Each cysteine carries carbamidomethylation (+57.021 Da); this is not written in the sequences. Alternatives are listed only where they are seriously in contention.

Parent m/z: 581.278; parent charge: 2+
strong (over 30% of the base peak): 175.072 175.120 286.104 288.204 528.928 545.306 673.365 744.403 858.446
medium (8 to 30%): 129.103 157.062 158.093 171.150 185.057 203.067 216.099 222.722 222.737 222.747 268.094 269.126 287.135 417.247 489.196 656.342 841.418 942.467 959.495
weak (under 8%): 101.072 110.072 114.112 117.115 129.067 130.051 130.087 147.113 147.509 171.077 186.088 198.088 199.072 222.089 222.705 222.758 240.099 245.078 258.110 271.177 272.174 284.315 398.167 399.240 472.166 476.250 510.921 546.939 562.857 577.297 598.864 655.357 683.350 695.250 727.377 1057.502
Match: DSTNAQQELR, 99%
Monoisotopic mass: 1160.5422 Da
Protein's organism: Homo sapiens
Observed mass: 1160.541 Da
Ions assigned:
mz,ion
175.120,y1
288.204,y2
417.247,y3
545.306,y4
673.365,y5
744.403,y6
858.446,y7
959.495,y8
203.067,b2
489.196,b5
158.093,y1-17
271.177,y2-17
399.240,y3-18
655.357,y5-18
656.342,y5-17
727.377,y6-17
841.418,y7-17
942.467,y8-17
185.057,b2-18
286.104,b3-18
472.166,b5-17
175.072,a2
186.088,internal NA
198.088,internal TN-18
216.099,internal TN
240.099,internal QE-18
258.110,internal QE
269.126,internal TNA-18
287.135,internal TNA
101.072,Q immonium

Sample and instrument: The sample analysed here came from Homo sapiens. The sample: material: kidney tissue; method: LC-MS/MS, Q Exactive HF. The method of fragmentation was HCD.